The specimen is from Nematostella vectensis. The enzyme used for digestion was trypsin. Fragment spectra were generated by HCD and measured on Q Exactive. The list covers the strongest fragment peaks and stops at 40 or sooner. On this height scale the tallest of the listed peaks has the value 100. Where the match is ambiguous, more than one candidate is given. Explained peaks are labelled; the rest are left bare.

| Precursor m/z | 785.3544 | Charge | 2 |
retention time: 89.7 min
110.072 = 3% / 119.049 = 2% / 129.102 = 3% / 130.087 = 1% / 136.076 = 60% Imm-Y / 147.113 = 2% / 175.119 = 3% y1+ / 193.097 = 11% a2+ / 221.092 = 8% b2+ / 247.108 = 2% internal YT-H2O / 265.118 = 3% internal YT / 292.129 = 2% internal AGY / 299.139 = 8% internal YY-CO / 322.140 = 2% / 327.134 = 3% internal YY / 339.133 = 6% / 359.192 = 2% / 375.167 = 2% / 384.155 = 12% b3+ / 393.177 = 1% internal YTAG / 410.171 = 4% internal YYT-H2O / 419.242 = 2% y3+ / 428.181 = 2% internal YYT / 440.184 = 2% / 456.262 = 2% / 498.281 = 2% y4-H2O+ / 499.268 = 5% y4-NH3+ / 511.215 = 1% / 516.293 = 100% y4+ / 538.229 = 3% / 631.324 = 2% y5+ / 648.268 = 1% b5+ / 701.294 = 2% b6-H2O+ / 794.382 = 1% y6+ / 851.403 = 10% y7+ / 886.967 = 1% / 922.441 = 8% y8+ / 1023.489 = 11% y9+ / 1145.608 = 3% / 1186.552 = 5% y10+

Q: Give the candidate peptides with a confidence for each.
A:
1. GYYYTAGYDPPFR | 99%

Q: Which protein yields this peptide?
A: Heme-binding protein 1 (NEMVEDRAFT_v1g111050, A7SAG2), residues 146 to 158.